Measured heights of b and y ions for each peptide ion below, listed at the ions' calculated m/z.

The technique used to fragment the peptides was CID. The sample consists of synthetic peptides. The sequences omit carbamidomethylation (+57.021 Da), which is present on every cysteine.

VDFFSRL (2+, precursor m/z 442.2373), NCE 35
132.10 ... 20 (y1)
215.10 ... 430 (b2)
288.20 ... 40 (y2)
335.19 ... 260 (y5^2+)
362.17 ... 230 (b3)
375.24 ... 400 (y3)
376.69 ... 150 (b6^2+)
509.24 ... 70 (b4)
522.30 ... 440 (y4)
596.27 ... 20 (b5)
669.37 ... 999 (y5)
752.37 ... 80 (b6)
784.40 ... 120 (y6)

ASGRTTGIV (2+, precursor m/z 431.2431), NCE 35
159.08 ... 30 (b2)
231.17 ... 30 (y2)
288.19 ... 20 (y3)
323.70 ... 20 (y6^2+)
372.70 ... 999 (b8^2+)
389.24 ... 10 (y4)
395.72 ... 70 (y8^2+)
473.25 ... 30 (b5)
490.29 ... 10 (y5)
574.29 ... 90 (b6)
631.32 ... 110 (b7)
703.41 ... 130 (y7)
744.40 ... 779 (b8)
790.44 ... 10 (y8)

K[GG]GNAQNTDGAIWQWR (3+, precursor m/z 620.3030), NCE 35
245.13 ... 10 (y3^2+)
300.17 ... 20 (b2)
307.16 ... 20 (b5^2+)
338.17 ... 120 (y4^2+)
361.20 ... 220 (y2)
364.18 ... 20 (b6^2+)
394.71 ... 170 (y5^2+)
414.21 ... 80 (b3)
430.23 ... 20 (y6^2+)
458.74 ... 120 (y7^2+)
472.22 ... 180 (b8^2+)
485.25 ... 40 (b4)
489.26 ... 250 (y3)
500.73 ... 40 (b9^2+)
516.26 ... 20 (y8^2+)
536.24 ... 240 (b10^2+)
566.78 ... 60 (y9^2+)
592.79 ... 470 (b11^2+)
613.31 ... 60 (b5)
675.34 ... 999 (y4)
685.83 ... 110 (b12^2+)
687.83 ... 20 (y11^2+)
723.35 ... 30 (y12^2+)
727.35 ... 60 (b6)
749.86 ... 220 (b13^2+)
780.37 ... 20 (y13^2+)
788.42 ... 300 (y5)
808.88 ... 90 (y14^2+)
828.40 ... 40 (b7)
842.89 ... 60 (b14^2+)
859.46 ... 40 (y6)
916.48 ... 120 (y7)
943.42 ... 30 (b8)
1000.44 ... 10 (b9)
1031.51 ... 70 (y8)
1071.48 ... 70 (b10)
1184.57 ... 40 (b11)

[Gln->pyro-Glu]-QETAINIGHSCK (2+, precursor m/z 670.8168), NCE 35
241.08 ... 20 (b2)
307.14 ... 60 (y2)
342.13 ... 200 (b3)
394.18 ... 170 (y3)
408.20 ... 20 (y7^2+)
413.17 ... 619 (b4)
464.74 ... 90 (y8^2+)
500.26 ... 100 (y9^2+)
526.25 ... 260 (b5)
531.23 ... 120 (y4)
550.78 ... 150 (y10^2+)
588.26 ... 729 (y5)
640.29 ... 100 (b6)
701.34 ... 260 (y6)
753.38 ... 310 (b7)
810.40 ... 30 (b8)
815.38 ... 999 (y7)
928.47 ... 230 (y8)
947.46 ... 130 (b9)
999.50 ... 30 (y9)
1034.49 ... 70 (b10)
1194.52 ... 50 (b11)

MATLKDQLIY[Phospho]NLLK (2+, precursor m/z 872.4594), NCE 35
260.20 ... 50 (y2)
304.13 ... 150 (b3)
373.28 ... 60 (y3)
417.22 ... 90 (b4)
451.24 ... 10 (b8^2+)
487.32 ... 130 (y4)
507.79 ... 20 (b9^2+)
545.31 ... 90 (b5)
600.31 ... 20 (y9^2+)
629.30 ... 100 (b10^2+)
660.34 ... 360 (b6)
664.35 ... 350 (y10^2+)
686.32 ... 230 (b11^2+)
720.90 ... 250 (y11^2+)
730.35 ... 789 (y5)
742.86 ... 410 (b12^2+)
771.42 ... 699 (y12^2+)
788.40 ... 210 (b7)
799.41 ... 50 (b13^2+)
806.94 ... 110 (y13^2+)
843.44 ... 549 (y6)
901.48 ... 260 (b8)
956.52 ... 460 (y7)
1014.57 ... 480 (b9)
1084.58 ... 90 (y8)
1199.61 ... 999 (y9)
1257.59 ... 120 (b10)
1327.70 ... 230 (y10)
1371.64 ... 90 (b11)
1440.79 ... 40 (y11)
1484.72 ... 120 (b12)
1541.83 ... 20 (y12)
1597.81 ... 110 (b13)

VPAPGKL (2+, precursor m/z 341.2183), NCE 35
132.10 ... 10 (y1)
197.13 ... 100 (b2)
243.16 ... 50 (y5^2+)
268.17 ... 70 (b3)
275.67 ... 10 (b6^2+)
291.68 ... 999 (y6^2+)
414.27 ... 170 (y4)
485.31 ... 250 (y5)
550.33 ... 30 (b6)
582.36 ... 140 (y6)

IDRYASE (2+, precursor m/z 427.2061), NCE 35
148.06 ... 367 (y1)
229.12 ... 89 (b2)
235.09 ... 544 (y2)
306.13 ... 51 (y3)
310.16 ... 38 (b5^2+)
313.15 ... 13 (y5^2+)
353.68 ... 63 (b6^2+)
370.66 ... 76 (y6^2+)
385.22 ... 114 (b3)
469.19 ... 51 (y4)
548.28 ... 152 (b4)
619.32 ... 809 (b5)
625.29 ... 215 (y5)
706.35 ... 999 (b6)
740.32 ... 278 (y6)

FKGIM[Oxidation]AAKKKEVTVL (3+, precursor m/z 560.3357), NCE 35
231.17 ... 94 (y2)
276.17 ... 135 (b2)
446.28 ... 13 (b4)
496.29 ... 108 (b9^2+)
543.85 ... 13 (y10^2+)
617.37 ... 13 (y11^2+)
624.86 ... 13 (b11^2+)
674.39 ... 162 (b12^2+)
688.42 ... 13 (y6)
702.42 ... 999 (y13^2+)
724.92 ... 229 (b13^2+)
735.39 ... 27 (b7)
766.47 ... 108 (y14^2+)
774.45 ... 472 (b14^2+)
816.52 ... 27 (y7)
863.48 ... 13 (b8)

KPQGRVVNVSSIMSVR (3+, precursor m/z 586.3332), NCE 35
226.15 ... 10 (b2)
361.22 ... 30 (y3)
383.24 ... 10 (b7^2+)
390.21 ... 30 (y7^2+)
440.26 ... 30 (b8^2+)
489.80 ... 40 (b9^2+)
492.26 ... 70 (y4)
533.31 ... 40 (b10^2+)
546.30 ... 40 (y10^2+)
567.34 ... 30 (b5)
576.83 ... 40 (b11^2+)
605.34 ... 40 (y5)
633.37 ... 20 (b12^2+)
692.38 ... 70 (y6)
698.89 ... 20 (b13^2+)
702.39 ... 110 (y13^2+)
742.41 ... 20 (b14^2+)
765.47 ... 30 (b7)
766.42 ... 210 (y14^2+)
779.41 ... 110 (y7)
791.94 ... 10 (b15^2+)
814.95 ... 999 (y15^2+)
878.48 ... 20 (y8)
879.52 ... 20 (b8)
992.52 ... 10 (y9)

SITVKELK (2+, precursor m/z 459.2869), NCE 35
147.11 ... 60 (y1)
201.12 ... 190 (b2)
260.20 ... 639 (y2)
302.17 ... 70 (b3)
329.69 ... 10 (b6^2+)
359.23 ... 649 (y6^2+)
389.24 ... 60 (y3)
401.24 ... 40 (b4)
415.77 ... 70 (y7^2+)
517.33 ... 140 (y4)
529.33 ... 60 (b5)
616.40 ... 180 (y5)
658.38 ... 639 (b6)
717.45 ... 999 (y6)
771.46 ... 90 (b7)

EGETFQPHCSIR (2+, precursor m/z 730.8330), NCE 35
288.20 ... 20 (y2)
316.11 ... 20 (b3)
375.24 ... 50 (y3)
385.19 ... 40 (y6^2+)
417.16 ... 20 (b4)
522.76 ... 20 (y8^2+)
535.27 ... 130 (y4)
543.72 ... 10 (b9^2+)
564.23 ... 40 (b5)
573.28 ... 110 (y9^2+)
587.24 ... 10 (b10^2+)
666.31 ... 120 (y11^2+)
672.32 ... 50 (y5)
692.29 ... 90 (b6)
769.38 ... 999 (y6)
897.44 ... 230 (y7)
926.40 ... 40 (b8)
1044.50 ... 80 (y8)
1086.43 ... 30 (b9)
1145.55 ... 30 (y9)
1286.55 ... 30 (b11)

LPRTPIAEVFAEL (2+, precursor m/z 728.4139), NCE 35
261.14 ... 20 (y2)
332.18 ... 30 (y3)
367.25 ... 10 (b3)
439.76 ... 10 (b8^2+)
468.29 ... 30 (b4)
479.25 ... 70 (y4)
489.29 ... 50 (b9^2+)
562.83 ... 140 (b10^2+)
565.35 ... 40 (b5)
578.32 ... 50 (y5)
598.35 ... 310 (b11^2+)
662.87 ... 999 (b12^2+)
671.87 ... 30 (y12^2+)
678.43 ... 80 (b6)
707.36 ... 40 (y6)
749.47 ... 60 (b7)
778.40 ... 20 (y7)
878.51 ... 160 (b8)
977.58 ... 360 (b9)
988.53 ... 20 (y9)
1089.58 ... 10 (y10)
1124.65 ... 190 (b10)
1195.68 ... 200 (b11)
1324.73 ... 10 (b12)

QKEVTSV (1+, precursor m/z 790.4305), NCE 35
257.16 ... 117 (b2)
306.17 ... 39 (y3)
386.20 ... 415 (b3)
405.23 ... 13 (y4)
485.27 ... 843 (b4)
534.28 ... 221 (y5)
586.32 ... 856 (b5)
662.37 ... 91 (y6)
673.35 ... 999 (b6)